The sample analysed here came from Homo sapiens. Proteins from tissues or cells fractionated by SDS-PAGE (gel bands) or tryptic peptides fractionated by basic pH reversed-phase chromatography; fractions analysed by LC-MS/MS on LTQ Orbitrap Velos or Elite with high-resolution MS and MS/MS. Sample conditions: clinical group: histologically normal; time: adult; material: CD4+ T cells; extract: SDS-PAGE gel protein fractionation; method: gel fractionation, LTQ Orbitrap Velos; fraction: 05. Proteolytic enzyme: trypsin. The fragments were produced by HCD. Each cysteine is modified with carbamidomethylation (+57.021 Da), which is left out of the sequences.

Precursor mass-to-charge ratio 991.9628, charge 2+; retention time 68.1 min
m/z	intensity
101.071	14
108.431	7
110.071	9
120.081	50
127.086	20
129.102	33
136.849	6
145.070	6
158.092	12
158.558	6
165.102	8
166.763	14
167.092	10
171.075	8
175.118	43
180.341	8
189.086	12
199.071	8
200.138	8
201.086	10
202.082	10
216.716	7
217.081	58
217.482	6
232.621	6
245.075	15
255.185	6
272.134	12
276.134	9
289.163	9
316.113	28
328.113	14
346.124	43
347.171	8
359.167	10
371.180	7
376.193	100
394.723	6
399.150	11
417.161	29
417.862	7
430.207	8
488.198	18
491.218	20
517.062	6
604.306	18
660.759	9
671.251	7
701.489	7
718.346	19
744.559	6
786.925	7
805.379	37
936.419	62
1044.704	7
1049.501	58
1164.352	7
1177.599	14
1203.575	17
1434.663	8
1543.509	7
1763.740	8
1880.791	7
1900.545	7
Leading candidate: TDEAAFQK[Carbamyl]LMSNLDSNR
How sure: 99%
Lower-ranked matches: none in contention
Calculated mass: 1981.9164 Da
Error: -2.7 ppm
Cleavages seen: 13 of 16
From protein: Protein S100-A4 (S100A4, P26447)
Order not shown by the fragments: T1-D2, F6-K8
Peak identities: 101.07 imm. Q; 120.08 imm. F; 158.09 y1-NH3; 175.12 y1; 189.09 a2; 199.07 b2-H2O; 201.09 int EA; 202.08 int SN; 217.08 b2; 245.08 int DE; 272.13 y2-NH3; 276.13 int FQ; 289.16 y2; 316.11 int DEA; 328.11 b3-H2O; 346.12 b3; 347.17 int AFQ; 359.17 y3-NH3; 376.19 y3; 399.15 b4-H2O; 417.16 b4; 488.20 b5; 491.22 y4; 604.31 y5; 718.35 y6; 805.38 y7; 936.42 y8; 1049.50 y9; 1203.58 y10-NH3